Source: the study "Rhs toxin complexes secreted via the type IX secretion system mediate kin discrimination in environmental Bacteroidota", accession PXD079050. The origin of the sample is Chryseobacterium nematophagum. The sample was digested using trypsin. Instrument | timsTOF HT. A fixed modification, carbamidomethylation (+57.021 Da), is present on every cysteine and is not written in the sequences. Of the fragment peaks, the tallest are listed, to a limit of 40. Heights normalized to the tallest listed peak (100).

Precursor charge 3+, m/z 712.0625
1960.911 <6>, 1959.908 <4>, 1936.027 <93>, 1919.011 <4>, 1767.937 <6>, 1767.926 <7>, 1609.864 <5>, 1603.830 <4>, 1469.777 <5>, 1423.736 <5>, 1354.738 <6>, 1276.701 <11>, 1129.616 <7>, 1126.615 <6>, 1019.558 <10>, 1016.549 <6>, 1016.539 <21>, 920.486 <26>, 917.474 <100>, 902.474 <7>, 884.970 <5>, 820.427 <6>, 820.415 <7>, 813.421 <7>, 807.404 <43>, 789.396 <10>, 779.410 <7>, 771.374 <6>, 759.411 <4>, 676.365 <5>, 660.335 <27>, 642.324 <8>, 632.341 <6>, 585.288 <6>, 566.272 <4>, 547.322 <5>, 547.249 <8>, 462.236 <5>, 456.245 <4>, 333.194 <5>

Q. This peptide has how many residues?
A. It has 19 residues.

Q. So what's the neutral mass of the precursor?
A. It is 2133.166 Da, since (m/z − 1.00728) × 3 gives that value.

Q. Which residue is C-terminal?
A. K, that is, lysine.

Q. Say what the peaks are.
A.
ion	m/z
y7	917.474
y17	1936.027
y8	1016.539
y10	1276.701
PAGTYG internal	547.249
y6	820.415
y9	1129.616
PTEKE internal	585.288
y15	1767.937
PTEKEW internal	771.374
y3	462.236
y2	333.194
y13	1609.864
y17-17	1919.011
PTEK internal	456.245

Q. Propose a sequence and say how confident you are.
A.
#1 VVPAGTYGLFIVPTEKEWK 99%